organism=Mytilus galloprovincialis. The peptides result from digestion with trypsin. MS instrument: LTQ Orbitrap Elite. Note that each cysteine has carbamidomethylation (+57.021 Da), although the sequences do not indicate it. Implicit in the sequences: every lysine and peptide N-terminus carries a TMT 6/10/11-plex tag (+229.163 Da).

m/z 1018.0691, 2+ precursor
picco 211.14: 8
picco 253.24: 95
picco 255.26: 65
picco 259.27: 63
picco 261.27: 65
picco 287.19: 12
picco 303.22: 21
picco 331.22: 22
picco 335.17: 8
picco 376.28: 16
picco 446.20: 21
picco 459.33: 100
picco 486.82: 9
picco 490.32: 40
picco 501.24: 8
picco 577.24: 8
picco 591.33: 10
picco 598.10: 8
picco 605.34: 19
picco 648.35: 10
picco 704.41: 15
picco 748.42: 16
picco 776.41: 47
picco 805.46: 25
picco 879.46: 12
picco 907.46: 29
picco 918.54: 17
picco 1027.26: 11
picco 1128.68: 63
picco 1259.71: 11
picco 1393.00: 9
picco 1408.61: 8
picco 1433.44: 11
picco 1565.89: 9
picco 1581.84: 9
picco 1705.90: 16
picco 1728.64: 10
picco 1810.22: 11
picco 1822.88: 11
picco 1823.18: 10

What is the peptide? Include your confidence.
TPYGQMPILTVDNK [0.99]

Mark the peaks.
- y(8), 1128.68
- b(5), 776.41
- y(2), 490.32
- b(6), 907.46
- y(5), 805.46
- b(1), 331.22
- a(1), 303.22
- int(PYGQ), 446.20
- y(3), 605.34
- y(6), 918.54
- a(5), 748.42
- y(1), 376.28
- y(4), 704.41
- a(6), 879.46
- y(9), 1259.71
- b(4), 648.35
- b(3), 591.33
- int(PYGQM), 577.24